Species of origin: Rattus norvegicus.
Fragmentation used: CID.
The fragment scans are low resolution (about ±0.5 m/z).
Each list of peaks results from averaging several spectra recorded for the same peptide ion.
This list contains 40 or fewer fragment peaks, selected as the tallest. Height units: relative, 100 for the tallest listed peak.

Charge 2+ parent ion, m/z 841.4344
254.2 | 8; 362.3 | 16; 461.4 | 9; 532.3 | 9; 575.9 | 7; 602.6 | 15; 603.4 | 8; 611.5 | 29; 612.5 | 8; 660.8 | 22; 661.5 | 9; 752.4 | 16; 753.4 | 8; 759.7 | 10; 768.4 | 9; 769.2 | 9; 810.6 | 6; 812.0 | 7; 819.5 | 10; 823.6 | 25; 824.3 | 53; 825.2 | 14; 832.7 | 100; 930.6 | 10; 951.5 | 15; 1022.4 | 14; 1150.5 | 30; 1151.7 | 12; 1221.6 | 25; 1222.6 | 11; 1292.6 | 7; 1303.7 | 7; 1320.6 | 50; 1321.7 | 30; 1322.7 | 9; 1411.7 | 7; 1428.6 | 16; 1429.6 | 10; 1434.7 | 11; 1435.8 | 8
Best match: RPGGPTGEAQAQAVNTK
How sure: 0.99
Mods: none
Molecular formula: C69H116N24O25
Calculated mass: 1680.8543 Da
Backbone bonds with an ion: 10 of 16
Order taken from the database: R1-P2, G3-E8
Fragment assignments: 254.2 -> b2, 362.3 -> y3, 461.4 -> y4, 532.3 -> y5, 575.9 -> b12++, 611.5 -> b13++, 752.4 -> b8, 753.4 -> b8 iso1, 768.4 -> b16++, 823.6 -> b9, 832.7 -> precursor-H2O++, 930.6 -> y9, 951.5 -> b10, 1022.4 -> b11, 1150.5 -> b12, 1151.7 -> b12 iso1, 1221.6 -> b13, 1222.6 -> b13 iso1, 1292.6 -> a14, 1303.7 -> b14-NH3, 1320.6 -> b14, 1321.7 -> b14 iso1, 1411.7 -> y15-NH3, 1428.6 -> y15, 1429.6 -> y15 iso1, 1434.7 -> b15, 1435.8 -> b15 iso1